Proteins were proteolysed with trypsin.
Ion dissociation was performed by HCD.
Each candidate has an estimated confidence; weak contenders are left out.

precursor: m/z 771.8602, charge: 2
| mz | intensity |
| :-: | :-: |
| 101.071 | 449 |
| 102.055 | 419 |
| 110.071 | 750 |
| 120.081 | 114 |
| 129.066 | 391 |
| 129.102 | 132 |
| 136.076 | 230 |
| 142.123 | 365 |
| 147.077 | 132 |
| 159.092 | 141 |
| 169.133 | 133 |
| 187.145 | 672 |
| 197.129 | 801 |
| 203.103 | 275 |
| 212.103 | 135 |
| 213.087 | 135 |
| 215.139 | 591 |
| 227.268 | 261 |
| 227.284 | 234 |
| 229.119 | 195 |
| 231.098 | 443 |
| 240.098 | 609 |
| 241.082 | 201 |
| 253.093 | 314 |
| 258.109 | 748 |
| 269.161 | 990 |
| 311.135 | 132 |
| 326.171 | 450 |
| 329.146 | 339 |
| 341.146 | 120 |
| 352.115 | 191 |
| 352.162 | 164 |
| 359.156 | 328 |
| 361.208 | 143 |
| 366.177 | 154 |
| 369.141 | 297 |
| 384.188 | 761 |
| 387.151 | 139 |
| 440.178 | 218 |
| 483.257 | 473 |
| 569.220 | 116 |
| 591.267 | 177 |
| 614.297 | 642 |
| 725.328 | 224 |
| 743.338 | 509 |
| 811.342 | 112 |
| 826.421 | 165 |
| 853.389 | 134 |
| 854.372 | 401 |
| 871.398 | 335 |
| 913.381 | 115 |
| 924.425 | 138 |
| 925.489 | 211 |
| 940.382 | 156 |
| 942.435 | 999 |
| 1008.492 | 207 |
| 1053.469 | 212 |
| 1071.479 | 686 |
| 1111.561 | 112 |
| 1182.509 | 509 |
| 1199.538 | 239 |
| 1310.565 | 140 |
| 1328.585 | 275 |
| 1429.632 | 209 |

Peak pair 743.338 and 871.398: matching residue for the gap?
The two peaks differ by 128.060; this matches glutamine (Q), residue mass 128.059.

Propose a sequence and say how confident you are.
ITEQEAQEMVDHL
P(correct): 99%

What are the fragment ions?
- 942.435: y8
- 269.161: y2
- 197.129: b2-18
- 384.188: y3
- 110.071: imm(H)
- 258.109: int EQ
- 1071.479: y9
- 187.145: a2
- 614.297: y5
- 240.098: int EQ-18
- 215.139: b2
- 743.338: y6
- 1182.509: y10-17
- 483.257: y4
- 326.171: b3-18
- 101.071: imm(Q)
- 231.098: int TE
- 102.055: imm(E)
- 854.372: y7-17
- 329.146: int QEA
- 871.398: y7
- 359.156: int TEQ
- 253.093: int DH
- 369.141: int EQE-18
- 203.103: int TE-28
- 1328.585: y11
- 1199.538: y10
- 725.328: y6-18
- 1053.469: y9-18
- 1429.632: y12
- 591.267: y10-18^2
- 352.162: int VDH
- 366.177: y3-18
- 1310.565: y11-18
- 387.151: int EQE
- 924.425: y8-18
- 213.087: int TE-18
- 853.389: y7-18
- 311.135: int QEA-18
- 341.146: int TEQ-18

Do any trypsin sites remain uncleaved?
The peptide contains none.